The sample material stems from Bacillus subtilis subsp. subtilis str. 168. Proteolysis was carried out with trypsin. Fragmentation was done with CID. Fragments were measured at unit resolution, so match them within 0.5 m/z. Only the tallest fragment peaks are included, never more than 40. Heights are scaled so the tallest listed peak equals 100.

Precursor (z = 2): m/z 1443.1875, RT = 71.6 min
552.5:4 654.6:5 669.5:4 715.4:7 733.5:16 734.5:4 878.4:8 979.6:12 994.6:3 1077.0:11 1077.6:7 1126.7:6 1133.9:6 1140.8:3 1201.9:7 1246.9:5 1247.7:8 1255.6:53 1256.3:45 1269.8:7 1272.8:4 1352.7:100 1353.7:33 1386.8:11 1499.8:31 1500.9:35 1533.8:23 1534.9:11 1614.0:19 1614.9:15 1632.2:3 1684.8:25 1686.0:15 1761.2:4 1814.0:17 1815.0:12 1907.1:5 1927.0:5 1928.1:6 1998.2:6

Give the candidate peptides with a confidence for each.
- FVEPFLPELEANFPEFTYYYVDR, probability 99%

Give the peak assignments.
y10 at 1352.7 | y9 at 1255.6 | y11 M+1 at 1500.9 | y10 M+1 at 1353.7 | y11 at 1499.8 | y13 at 1684.8 | b13 at 1533.8 | y12 or b14-NH3 at 1614.0 | y14 at 1814.0 | b6 at 733.5 | y13 M+1 at 1686.0 | y14 M+1 at 1815.0 | y7 at 979.6 | b12 at 1386.8 | b13 M+1 at 1534.9 | y17 2+ at 1077.0 | y6 at 878.4 | b10 at 1201.9 | y5 at 715.4 | y15 M+1 at 1928.1 | y8 at 1126.7 | y18 2+ at 1133.9 | y15 at 1927.0 | b16 at 1907.1 | y20-H2O 2+ at 1246.9 | b6 M+1 at 734.5 | b11 at 1272.8 | y4 at 552.5

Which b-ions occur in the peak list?
b6, b10, b11, b12, b13 and b16.